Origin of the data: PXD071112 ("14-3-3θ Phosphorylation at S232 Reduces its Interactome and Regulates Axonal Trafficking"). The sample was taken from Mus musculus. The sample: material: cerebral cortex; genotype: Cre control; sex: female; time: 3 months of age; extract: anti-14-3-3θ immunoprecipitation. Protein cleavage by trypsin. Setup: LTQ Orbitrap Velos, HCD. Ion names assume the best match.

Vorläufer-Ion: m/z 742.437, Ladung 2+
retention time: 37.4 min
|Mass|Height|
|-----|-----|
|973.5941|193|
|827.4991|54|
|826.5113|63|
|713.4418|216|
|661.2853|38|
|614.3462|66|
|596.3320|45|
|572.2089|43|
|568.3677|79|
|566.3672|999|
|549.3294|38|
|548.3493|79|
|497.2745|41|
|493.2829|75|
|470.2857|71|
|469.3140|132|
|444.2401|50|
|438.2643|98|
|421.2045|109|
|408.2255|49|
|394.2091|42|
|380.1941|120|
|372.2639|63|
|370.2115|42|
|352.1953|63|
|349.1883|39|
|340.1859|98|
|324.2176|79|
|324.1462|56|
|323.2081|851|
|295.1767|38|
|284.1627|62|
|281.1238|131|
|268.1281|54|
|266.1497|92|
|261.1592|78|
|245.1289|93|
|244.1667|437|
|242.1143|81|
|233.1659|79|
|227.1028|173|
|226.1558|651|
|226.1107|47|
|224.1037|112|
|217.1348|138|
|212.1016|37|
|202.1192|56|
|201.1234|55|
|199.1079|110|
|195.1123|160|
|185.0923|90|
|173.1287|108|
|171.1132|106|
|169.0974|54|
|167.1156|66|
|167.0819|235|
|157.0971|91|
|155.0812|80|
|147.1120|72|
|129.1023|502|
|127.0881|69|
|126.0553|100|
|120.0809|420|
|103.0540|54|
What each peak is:
147.1120 → y1 +K
244.1667 → y2 +P
372.2639 → y3 +K
469.3140 → y4 +P
566.3672 → y5 +P
713.4418 → y6 +F
826.5113 → y7 +L
973.5941 → y8 +F
171.1132 → b2 +LG
129.1023 → y1-H2O
226.1558 → y2-H2O
549.3294 → y5-NH3
394.2091 → b5-H2O
493.2829 → b6-H2O
212.1016 → GGP internal
224.1037 → GPS-H2O internal
242.1143 → GPS internal
266.1497 → PSV-H2O internal
284.1627 → PSV internal
323.2081 → PPK internal
120.0809 → imm. F
Proposed peptide: LGGPSVFLFPPKPK [0.50] or LGGPSVFIFPPKPK [0.50]